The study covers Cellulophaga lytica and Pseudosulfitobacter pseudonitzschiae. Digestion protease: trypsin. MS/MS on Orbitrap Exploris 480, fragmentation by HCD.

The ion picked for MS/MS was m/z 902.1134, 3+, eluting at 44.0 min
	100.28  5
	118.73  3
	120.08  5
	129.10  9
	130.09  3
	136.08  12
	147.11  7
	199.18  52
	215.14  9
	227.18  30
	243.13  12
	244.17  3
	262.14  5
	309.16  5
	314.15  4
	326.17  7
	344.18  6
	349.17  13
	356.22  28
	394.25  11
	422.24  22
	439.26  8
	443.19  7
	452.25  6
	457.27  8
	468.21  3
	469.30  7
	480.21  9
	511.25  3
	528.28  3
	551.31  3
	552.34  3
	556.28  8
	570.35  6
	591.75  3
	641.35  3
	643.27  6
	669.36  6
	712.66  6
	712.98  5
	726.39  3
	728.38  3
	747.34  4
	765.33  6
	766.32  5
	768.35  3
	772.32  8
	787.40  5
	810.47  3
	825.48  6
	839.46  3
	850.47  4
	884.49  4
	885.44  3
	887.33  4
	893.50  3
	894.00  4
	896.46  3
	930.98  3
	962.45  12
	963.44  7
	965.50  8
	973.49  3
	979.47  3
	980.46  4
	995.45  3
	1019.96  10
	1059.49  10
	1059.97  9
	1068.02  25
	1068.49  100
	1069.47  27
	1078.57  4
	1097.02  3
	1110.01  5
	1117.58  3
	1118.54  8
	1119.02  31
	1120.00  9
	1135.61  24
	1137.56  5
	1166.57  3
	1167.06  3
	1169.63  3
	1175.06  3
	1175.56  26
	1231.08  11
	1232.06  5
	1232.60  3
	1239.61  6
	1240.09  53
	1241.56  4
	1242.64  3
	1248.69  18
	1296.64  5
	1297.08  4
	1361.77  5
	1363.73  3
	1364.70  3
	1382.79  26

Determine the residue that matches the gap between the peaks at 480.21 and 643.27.
The spacing of 163.06 matches tyrosine (Y), whose residue mass is 163.06.

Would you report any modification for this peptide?
No, nothing to report.

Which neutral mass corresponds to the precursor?
Take the m/z, subtract 1.00728, multiply what remains by 3, and you get 2703.318 Da.

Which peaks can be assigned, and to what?
199.18 -> a2 | 227.18 -> b2 | 356.22 -> b3 | 349.17 -> y3 | 962.45 -> y16^2 | 136.08 -> immonium Y | 1059.49 -> y18-NH3^2 | 129.10 -> y1-H2O | 480.21 -> y4 | 772.32 -> y6 | 457.27 -> int. IELT | 147.11 -> y1 | 326.17 -> int. ELT-H2O | 469.30 -> b4 | 643.27 -> y5 | 344.18 -> int. ELT | 570.35 -> b5 | 120.08 -> immonium F | 262.14 -> y2 | 1175.06 -> y20^2 | 552.34 -> b5-H2O | 130.09 -> y1-NH3

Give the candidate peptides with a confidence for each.
IIELTPNGAIDRYLTFDEYMSDK (0.99)
Likely co-fragmented peptide: GGAQEILGIDADIVTFGK (2+, m/z 902.48): 314.15 -> b4 | 443.19 -> b5 | 452.25 -> y4 | 556.28 -> b6 | 669.36 -> b7 | 839.46 -> b9 | 850.47 -> y8 | 965.50 -> y9 | 1078.57 -> y10 | 1248.69 -> y12 | 1361.77 -> y13